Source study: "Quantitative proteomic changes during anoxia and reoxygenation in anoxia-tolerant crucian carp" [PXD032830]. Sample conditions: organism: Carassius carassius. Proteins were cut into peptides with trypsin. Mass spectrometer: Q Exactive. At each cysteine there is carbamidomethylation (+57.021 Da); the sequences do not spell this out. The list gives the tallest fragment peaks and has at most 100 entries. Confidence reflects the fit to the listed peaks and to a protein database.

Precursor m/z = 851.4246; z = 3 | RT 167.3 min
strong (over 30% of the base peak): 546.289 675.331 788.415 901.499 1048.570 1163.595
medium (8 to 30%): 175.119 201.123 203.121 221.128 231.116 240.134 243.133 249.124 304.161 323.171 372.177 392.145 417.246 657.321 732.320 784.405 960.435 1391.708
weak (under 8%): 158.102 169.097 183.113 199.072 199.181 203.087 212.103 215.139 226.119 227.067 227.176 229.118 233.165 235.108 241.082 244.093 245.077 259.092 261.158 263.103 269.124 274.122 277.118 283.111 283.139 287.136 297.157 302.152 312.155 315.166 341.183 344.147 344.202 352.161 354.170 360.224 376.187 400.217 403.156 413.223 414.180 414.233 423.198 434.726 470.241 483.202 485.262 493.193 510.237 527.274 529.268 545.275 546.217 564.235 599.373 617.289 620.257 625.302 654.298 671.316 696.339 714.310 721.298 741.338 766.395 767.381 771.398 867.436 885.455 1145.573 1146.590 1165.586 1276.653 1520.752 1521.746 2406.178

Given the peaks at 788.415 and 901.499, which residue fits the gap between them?
Gap of 113.084 observed, consistent with residue mass 113.084 for leucine or isoleucine (L/I).

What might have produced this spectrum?
#1 MVISNPAATFEDIDFLIEEIER - 99%

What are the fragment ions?
788.42 [y6+], 675.33 [y5+], 1163.60 [y9+], 901.50 [y7+], 1048.57 [y8+], 546.29 [y4+], 203.12 [a2+], 175.12 [y1+], 231.12 [b2+], 417.25 [y3+], 201.12 [int. IS], 392.15 [int. FED], 1391.71 [y11+], 657.32 [y5-H2O+], 221.13 [int. TF-CO], 243.13 [int. IE], 240.13 [int. PAA], 372.18 [int. IEE], 249.12 [int. TF], 784.41 [b8+], 304.16 [y2+], 235.11 [int. DF-CO], 277.12 [int. FE], 287.14 [y2-NH3+], 169.10 [int. PA], 263.10 [int. DF], 229.12 [int. DI], 867.44 [b9-H2O+], 215.14 [int. IE-CO], 696.34 [b7-NH3+], 493.19 [int. TFED], 344.20 [b3+], 259.09 [int. EE], 545.28 [b5+], 315.17 [int. ISN], 261.16 [int. FL], 376.19 [int. IDF], 233.17 [int. FL-CO], 341.18 [int. PAAT], 199.18 [int. LI-CO], 344.15 [int. DID], 297.16 [int. ISN-H2O], 485.26 [int. LIEE], 245.08 [int. ED], 885.46 [b9+], 413.22 [b4-H2O+], 400.22 [y3-NH3+], 1521.75 [y12+ isotope], 241.08 [int. EE-H2O], 1520.75 [y12+], 767.38 [b8-NH3+], 617.29 [int. PAATFE], 766.40 [b8-H2O+], 227.07 [int. ED-H2O], 212.10 [int. NP], 183.11 [int. IS-H2O], 227.18 [int. LI], 625.30 [b6-NH3+], 414.23 [int. VISN], 283.14 [int. NPA]

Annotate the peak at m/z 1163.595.
The ion at m/z 1163.595 is y9+, corresponding to the last 9 residues (DFLIEEIER), charge 1+.